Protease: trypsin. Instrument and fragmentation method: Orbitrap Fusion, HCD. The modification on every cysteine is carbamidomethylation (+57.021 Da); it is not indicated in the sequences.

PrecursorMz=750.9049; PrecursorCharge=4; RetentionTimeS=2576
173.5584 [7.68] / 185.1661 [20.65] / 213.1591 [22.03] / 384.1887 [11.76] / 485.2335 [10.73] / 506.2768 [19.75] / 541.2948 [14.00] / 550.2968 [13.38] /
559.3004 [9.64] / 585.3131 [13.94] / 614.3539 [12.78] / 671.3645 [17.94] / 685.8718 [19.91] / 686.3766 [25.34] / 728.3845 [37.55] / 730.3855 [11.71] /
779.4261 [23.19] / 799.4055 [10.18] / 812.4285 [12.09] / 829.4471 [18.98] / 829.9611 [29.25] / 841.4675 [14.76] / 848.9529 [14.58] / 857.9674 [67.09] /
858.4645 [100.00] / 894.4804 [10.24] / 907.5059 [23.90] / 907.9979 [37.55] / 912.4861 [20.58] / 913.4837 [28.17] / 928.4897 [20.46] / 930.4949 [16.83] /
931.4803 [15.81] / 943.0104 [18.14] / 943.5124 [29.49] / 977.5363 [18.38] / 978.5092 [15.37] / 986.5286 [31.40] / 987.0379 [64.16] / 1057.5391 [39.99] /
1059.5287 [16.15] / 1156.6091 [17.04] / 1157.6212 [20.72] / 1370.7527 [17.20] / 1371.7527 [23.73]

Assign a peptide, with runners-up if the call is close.
VISQSVSAGTVSAVGTSVTLVESLGPHYVR
Confidence: 99%

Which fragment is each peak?
185.1661 -> a2, 213.1591 -> b2, 614.3539 -> b6, 671.3645 -> y5, 685.8718 -> y12 2+, 686.3766 -> y12 2+ iso1, 728.3845 -> y6, 812.4285 -> b9-NH3, 829.4471 -> b9, 841.4675 -> y7, 848.9529 -> y16-H2O 2+, 857.9674 -> y16 2+, 858.4645 -> y26 3+, 907.5059 -> y17 2+, 912.4861 -> b10-H2O, 928.4897 -> y8, 930.4949 -> b10, 943.0104 -> y18 2+, 943.5124 -> y18 2+ iso1, 977.5363 -> y19-H2O 2+, 986.5286 -> y19 2+, 987.0379 -> y19 2+ iso1, 1057.5391 -> y9, 1156.6091 -> y10, 1157.6212 -> y10 iso1, 1370.7527 -> y12, 1371.7527 -> y12 iso1

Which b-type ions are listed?
b2, b6, b9 and b10.